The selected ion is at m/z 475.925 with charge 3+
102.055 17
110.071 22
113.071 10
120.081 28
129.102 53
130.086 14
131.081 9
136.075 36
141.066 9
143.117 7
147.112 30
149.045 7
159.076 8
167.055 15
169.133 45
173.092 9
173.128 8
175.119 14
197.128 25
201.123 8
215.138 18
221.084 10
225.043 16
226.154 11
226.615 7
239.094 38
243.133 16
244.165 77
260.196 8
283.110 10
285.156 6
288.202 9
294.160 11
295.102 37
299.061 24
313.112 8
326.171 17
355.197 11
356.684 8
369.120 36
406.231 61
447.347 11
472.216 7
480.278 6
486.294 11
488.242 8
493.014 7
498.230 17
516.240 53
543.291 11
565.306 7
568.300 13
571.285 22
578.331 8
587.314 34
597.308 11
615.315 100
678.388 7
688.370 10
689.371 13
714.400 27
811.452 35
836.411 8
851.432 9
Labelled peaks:
y1: 147.112
y2: 244.165
y4: 486.294
y6: 714.400
y7: 811.452
y7^2+: 406.231
b4: 516.240
b6^2+: 356.684
y1-H2O: 129.102
y1-NH3: 130.086
y2-H2O: 226.154
y3-H2O: 355.197
b4-H2O: 498.230
a1: 102.055
a4: 488.242
int PVE: 326.171
Peptide matches:
- ERETVPVELEPK	high, 99%
Theoretical neutral mass: 1424.7511 Da
Intensity explained: 36%
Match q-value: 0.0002
From protein: OTU domain-containing protein 4 (OTUD4, Q01804)
Position in protein: 971-982
Observed mass: 1424.753 Da
Order not shown by the fragments: E1-T4, V7-E8, L9-E10

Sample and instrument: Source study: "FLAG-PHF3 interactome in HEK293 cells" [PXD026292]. Sampled organism(s): Homo sapiens. The study identifies PHF3 as a reader of the phosphorylated RNA polymerase II C-terminal domain and a regulator of transcription and mRNA stability. This dataset maps the PHF3 interactome: FLAG-tagged PHF3 was transiently expressed in HEK293T cells and immunoprecipitated with anti-FLAG beads, with empty-vector immunoprecipitations as controls, across several independent experiments. The proteins were cleaved with trypsin. How were the spectra acquired? On Q Exactive, using HCD.